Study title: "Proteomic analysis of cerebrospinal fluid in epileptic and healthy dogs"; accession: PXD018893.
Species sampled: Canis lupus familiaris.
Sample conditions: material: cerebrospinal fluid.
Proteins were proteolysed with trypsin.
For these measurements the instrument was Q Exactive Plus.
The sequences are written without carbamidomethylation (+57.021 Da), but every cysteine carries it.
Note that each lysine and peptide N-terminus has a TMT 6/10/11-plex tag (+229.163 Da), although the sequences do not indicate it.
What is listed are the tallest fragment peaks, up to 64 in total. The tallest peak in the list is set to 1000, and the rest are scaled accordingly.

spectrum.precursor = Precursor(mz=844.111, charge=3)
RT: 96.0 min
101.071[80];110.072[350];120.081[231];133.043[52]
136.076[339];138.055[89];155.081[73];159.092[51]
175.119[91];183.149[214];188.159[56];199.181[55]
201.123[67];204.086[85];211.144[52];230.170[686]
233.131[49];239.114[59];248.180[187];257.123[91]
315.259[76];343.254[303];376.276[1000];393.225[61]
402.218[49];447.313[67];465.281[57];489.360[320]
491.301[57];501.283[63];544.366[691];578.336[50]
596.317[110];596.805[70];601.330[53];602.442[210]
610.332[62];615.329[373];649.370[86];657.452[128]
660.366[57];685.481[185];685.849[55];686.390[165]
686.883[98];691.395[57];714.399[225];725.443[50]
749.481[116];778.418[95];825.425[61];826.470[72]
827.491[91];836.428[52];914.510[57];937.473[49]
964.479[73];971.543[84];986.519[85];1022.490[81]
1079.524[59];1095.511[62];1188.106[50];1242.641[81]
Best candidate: FVSQTN(+0.98)GN(+0.98)LYIANVEASDK
Chance of being right: 0.55
Other contenders: FVSQTN(+0.98)GNLYIANVEASDK isolated at M+1 (confidence 0.15)
Measured neutral mass: 2529.311 Da
Fragment ions (best match):
101.071[80] <Imm-Q>;110.072[350] <?>;120.081[231] <Imm-F>;133.043[52] <?>
136.076[339] <Imm-Y>;138.055[89] <?>;155.081[73] <?>;159.092[51] <?>
175.119[91] <?>;183.149[214] <?>;188.159[56] <?>;199.181[55] <?>
201.123[67] <?>;204.086[85] <?>;211.144[52] <?>;230.170[686] <tag ion>
233.131[49] <?>;239.114[59] <?>;248.180[187] <?>;257.123[91] <?>
315.259[76] <?>;343.254[303] <?>;376.276[1000] <y1>;393.225[61] <?>
402.218[49] <?>;447.313[67] <?>;465.281[57] <?>;489.360[320] <?>
491.301[57] <y2>;501.283[63] <?>;544.366[691] <?>;578.336[50] <y3>
596.317[110] <?>;596.805[70] <?>;601.330[53] <?>;602.442[210] <?>
610.332[62] <?>;615.329[373] <?>;649.370[86] <y4>;657.452[128] <?>
660.366[57] <?>;685.481[185] <?>;685.849[55] <?>;686.390[165] <?>
686.883[98] <?>;691.395[57] <b4>;714.399[225] <?>;725.443[50] <?>
749.481[116] <?>;778.418[95] <y5>;825.425[61] <?>;826.470[72] <?>
827.491[91] <?>;836.428[52] <?>;914.510[57] <?>;937.473[49] <?>
964.479[73] <b7>;971.543[84] <?>;986.519[85] <?>;1022.490[81] <?>
1079.524[59] <b8>;1095.511[62] <?>;1188.106[50] <?>;1242.641[81] <?>